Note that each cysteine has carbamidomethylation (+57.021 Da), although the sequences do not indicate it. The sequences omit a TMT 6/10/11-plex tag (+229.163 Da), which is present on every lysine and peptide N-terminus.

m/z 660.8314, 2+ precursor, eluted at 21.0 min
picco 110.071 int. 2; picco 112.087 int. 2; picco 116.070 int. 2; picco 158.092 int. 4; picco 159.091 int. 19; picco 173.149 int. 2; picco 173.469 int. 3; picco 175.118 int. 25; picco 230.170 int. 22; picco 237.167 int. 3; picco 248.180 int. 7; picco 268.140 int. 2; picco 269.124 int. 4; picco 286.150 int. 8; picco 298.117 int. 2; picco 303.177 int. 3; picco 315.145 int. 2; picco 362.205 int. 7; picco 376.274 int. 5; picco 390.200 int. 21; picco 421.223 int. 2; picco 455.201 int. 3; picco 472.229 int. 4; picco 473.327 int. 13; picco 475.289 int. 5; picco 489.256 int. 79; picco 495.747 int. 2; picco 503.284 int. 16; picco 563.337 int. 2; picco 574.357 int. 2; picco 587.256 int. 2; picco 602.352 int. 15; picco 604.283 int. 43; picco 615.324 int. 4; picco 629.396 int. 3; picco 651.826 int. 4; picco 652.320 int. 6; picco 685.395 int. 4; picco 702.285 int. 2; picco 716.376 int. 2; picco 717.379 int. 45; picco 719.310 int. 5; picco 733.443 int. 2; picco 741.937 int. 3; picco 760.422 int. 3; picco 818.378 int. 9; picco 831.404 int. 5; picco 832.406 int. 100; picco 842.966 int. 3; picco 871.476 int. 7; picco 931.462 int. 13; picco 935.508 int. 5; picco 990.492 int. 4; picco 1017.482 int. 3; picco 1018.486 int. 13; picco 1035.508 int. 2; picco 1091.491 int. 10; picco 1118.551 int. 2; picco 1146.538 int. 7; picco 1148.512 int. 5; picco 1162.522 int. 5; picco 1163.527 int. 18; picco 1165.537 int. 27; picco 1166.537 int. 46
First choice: CLVDDWQR
Reliability: confident
Elemental formula: C54[13C]4H90N15[15N]O17S
Monoisotopic mass: 1319.6495 Da
Intensity explained: 70%
Backbone bonds with an ion: 7 of 7
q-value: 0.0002
From protein: K Homology domain-containing protein (CTHT_0025510, G0S5Z9)
Position in protein: 204-211
Organism: Chaetomium thermophilum
Matched peaks:
picco 110.071 int. 2 = unknown; picco 112.087 int. 2 = imm. R-NH3; picco 116.070 int. 2 = unknown; picco 158.092 int. 4 = y(1)-NH3+; picco 159.091 int. 19 = imm. W; picco 173.149 int. 2 = unknown; picco 173.469 int. 3 = unknown; picco 175.118 int. 25 = y(1)+; picco 230.170 int. 22 = whole tag; picco 237.167 int. 3 = unknown; picco 248.180 int. 7 = unknown; picco 268.140 int. 2 = unknown; picco 269.124 int. 4 = unknown; picco 286.150 int. 8 = y(2)-NH3+; picco 298.117 int. 2 = unknown; picco 303.177 int. 3 = y(2)+; picco 315.145 int. 2 = int WQ; picco 362.205 int. 7 = a(1)+; picco 376.274 int. 5 = unknown; picco 390.200 int. 21 = b(1)+; picco 421.223 int. 2 = unknown; picco 455.201 int. 3 = unknown; picco 472.229 int. 4 = y(3)-NH3+; picco 473.327 int. 13 = unknown; picco 475.289 int. 5 = a(2)+; picco 489.256 int. 79 = y(3)+; picco 495.747 int. 2 = unknown; picco 503.284 int. 16 = b(2)+; picco 563.337 int. 2 = unknown; picco 574.357 int. 2 = a(3)+; picco 587.256 int. 2 = y(4)-NH3+; picco 602.352 int. 15 = b(3)+; picco 604.283 int. 43 = y(4)+; picco 615.324 int. 4 = unknown; picco 629.396 int. 3 = unknown; picco 651.826 int. 4 = parent-H2O++; picco 652.320 int. 6 = parent-NH3++; picco 685.395 int. 4 = unknown; picco 702.285 int. 2 = y(5)-NH3+; picco 716.376 int. 2 = unknown; picco 717.379 int. 45 = b(4)+; picco 719.310 int. 5 = y(5)+; picco 733.443 int. 2 = unknown; picco 741.937 int. 3 = unknown; picco 760.422 int. 3 = unknown; picco 818.378 int. 9 = y(6)+; picco 831.404 int. 5 = unknown; picco 832.406 int. 100 = b(5)+; picco 842.966 int. 3 = unknown; picco 871.476 int. 7 = unknown; picco 931.462 int. 13 = y(7)+; picco 935.508 int. 5 = unknown; picco 990.492 int. 4 = a(6)+; picco 1017.482 int. 3 = unknown; picco 1018.486 int. 13 = b(6)+; picco 1035.508 int. 2 = unknown; picco 1091.491 int. 10 = unknown; picco 1118.551 int. 2 = a(7)+; picco 1146.538 int. 7 = b(7)+; picco 1148.512 int. 5 = unknown; picco 1162.522 int. 5 = unknown; picco 1163.527 int. 18 = unknown; picco 1165.537 int. 27 = unknown; picco 1166.537 int. 46 = unknown

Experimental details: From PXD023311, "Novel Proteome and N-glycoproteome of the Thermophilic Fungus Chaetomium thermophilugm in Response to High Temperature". The sample analysed here came from Thermochaetoides thermophila. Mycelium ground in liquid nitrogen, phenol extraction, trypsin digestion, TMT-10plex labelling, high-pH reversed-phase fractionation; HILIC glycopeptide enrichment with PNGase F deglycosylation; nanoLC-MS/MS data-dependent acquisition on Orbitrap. Experimental condition: strain: CGMCC 3.17990; material: mycelium; medium: CCM medium; time: 3 days growth; temperature: 30, 50 and 55 °C mixed in one TMT set; fraction: 14. Digestion enzyme: trypsin. Mass spectrometer Q Exactive Plus, fragmentation HCD.